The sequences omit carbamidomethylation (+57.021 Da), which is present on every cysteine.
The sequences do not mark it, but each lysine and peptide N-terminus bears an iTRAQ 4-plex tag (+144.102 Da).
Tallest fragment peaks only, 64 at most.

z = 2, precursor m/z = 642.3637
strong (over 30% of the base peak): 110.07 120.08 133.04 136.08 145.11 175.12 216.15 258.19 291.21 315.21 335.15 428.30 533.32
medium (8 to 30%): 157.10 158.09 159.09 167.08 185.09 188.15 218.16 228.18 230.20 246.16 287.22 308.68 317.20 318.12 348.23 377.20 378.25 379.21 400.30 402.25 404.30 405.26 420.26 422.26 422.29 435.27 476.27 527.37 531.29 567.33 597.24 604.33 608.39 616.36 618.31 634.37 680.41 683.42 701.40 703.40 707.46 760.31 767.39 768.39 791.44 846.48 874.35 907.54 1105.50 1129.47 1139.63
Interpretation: TMVQLFEK (99%)
Chemical formula: C53[13C]6H98N12[15N]2O15S; Error: -5.5 ppm; Explained intensity: 26%; Backbone bonds with an ion: 7 of 7; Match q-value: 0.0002; Source protein: Signal recognition particle receptor subunit alpha (Srpra, Q9DBG7); Organism: Mus musculus; Neutral mass: 1282.713 Da
Annotation: 120.08 F immonium | 145.11 cleaved tag | 218.16 a1 | 246.16 b1 | 291.21 y1 | 377.20 b2 | 402.25 y2-H2O | 420.26 y2 | 476.27 b3 | 567.33 y3 | 604.33 b4 | 680.41 y4 | 791.44 y5-NH3 | 907.54 y6

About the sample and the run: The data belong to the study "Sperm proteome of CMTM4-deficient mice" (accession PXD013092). Sample: Mus musculus. Recorded for this sample: material: sperm; itraq mix: Cmtm4 knockout and wild type. Enzymatic digestion was performed using trypsin. Mass spectrometer: Q Exactive.